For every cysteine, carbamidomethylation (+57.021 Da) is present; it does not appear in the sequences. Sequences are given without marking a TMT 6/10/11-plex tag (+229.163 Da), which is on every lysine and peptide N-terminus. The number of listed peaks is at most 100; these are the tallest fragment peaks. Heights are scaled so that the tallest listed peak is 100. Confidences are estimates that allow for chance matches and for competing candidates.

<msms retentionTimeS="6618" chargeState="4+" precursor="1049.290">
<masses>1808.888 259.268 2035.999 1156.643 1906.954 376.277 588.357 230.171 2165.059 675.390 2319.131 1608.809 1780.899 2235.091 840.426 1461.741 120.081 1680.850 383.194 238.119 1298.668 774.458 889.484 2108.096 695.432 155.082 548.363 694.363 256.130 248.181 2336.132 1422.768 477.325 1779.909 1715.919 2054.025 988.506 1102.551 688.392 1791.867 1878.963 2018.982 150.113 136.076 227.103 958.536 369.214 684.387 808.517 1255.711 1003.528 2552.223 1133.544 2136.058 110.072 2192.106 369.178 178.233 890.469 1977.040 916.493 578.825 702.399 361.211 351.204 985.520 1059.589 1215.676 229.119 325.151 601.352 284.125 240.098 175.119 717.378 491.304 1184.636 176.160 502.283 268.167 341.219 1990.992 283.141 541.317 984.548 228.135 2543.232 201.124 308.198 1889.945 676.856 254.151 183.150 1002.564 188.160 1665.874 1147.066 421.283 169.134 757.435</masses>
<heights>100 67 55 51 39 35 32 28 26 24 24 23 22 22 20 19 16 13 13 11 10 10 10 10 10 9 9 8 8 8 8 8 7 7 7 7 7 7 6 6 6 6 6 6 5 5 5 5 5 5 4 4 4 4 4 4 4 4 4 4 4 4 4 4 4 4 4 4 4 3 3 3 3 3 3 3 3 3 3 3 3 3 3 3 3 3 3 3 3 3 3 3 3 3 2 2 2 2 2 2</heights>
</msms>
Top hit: MVLDRNPENYFAEVEQATFSPGTLVPGIDVSPDK, 99%
Monoisotopic mass: 4193.1397 Da
Bonds covered: 20 of 33
Species: Bacillus subtilis
Measured neutral mass: 4193.131 Da
Assignments: {"376.277": "y1", "491.304": "y2", "588.357": "y3", "675.390": "y4", "774.458": "y5", "889.484": "y6", "1002.564": "y7", "1059.589": "y8", "1156.643": "y9", "578.825": "y9^2", "1255.711": "y10", "361.211": "b1", "688.392": "b4", "958.536": "b6", "1184.636": "b8", "1298.668": "b9", "1461.741": "b10", "1608.809": "b11", "840.426": "b12^2", "1808.888": "b13", "2165.059": "b16", "757.435": "y5-NH3", "1791.867": "b13-NH3", "1889.945": "b14-H2O", "2018.982": "b15-H2O", "2319.131": "b18-H2O", "1780.899": "a13", "155.082": "int PG", "201.124": "int LD-CO", "227.103": "int PE", "229.119": "int LD", "238.119": "int PGT-H2O", "254.151": "int VPG", "256.130": "int PGT", "268.167": "int PGI", "369.214": "int PGTL", "383.194": "int PGID", "120.081": "immonium F", "136.076": "immonium Y", "230.171": "intact tag"}

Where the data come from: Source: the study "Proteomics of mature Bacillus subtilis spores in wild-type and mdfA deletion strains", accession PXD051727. The analysed material came from Bacillus subtilis PY79. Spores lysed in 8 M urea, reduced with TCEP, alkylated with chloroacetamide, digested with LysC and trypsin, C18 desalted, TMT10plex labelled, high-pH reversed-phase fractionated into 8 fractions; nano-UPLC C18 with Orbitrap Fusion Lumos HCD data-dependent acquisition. Experimental condition: strain: PY79; material: mature spores; extract: high pH reversed-phase peptide fraction; fraction: 5. The protease here was trypsin.